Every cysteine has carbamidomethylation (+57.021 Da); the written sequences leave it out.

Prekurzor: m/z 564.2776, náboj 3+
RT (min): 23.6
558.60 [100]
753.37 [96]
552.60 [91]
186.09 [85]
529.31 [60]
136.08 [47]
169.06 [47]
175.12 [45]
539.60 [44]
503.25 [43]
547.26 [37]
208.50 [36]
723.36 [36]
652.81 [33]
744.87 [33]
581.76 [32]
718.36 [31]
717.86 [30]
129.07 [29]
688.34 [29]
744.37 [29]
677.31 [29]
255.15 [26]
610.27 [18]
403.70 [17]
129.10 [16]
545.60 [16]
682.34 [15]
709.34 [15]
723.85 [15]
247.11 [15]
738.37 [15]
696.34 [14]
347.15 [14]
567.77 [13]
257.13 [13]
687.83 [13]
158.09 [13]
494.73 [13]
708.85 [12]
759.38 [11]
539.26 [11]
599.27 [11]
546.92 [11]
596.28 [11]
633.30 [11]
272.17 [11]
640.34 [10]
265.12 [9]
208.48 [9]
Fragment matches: a2 = 158.09 | b2-17 = 169.06 | y1 = 175.12 | b2 = 186.09 | y2-17 = 255.15 | b3 = 257.13 | y2 = 272.17 | y5 = 529.31 | prec-17^3+ = 558.60 | y12^2+ = 682.34 | y13-18^2+ = 708.85 | y13-17^2+ = 709.34 | y13^2+ = 717.86 | y13^2+ iso1 = 718.36 | y14-18^2+ = 744.37 | y14-17^2+ = 744.87 | y14^2+ = 753.37
Ranked matches: {"GQAAVQQLQAEGLSPR plus a calcium ion in place of two protons (+37.947 Da), site not determined": "40%"}

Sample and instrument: Derived from Homo sapiens. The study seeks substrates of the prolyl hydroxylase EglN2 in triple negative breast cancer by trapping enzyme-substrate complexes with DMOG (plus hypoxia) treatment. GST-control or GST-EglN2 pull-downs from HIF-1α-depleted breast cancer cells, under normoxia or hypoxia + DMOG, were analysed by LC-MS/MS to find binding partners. Proteins were cut into peptides with trypsin. Spectra from Q Exactive, fragmentation method HCD.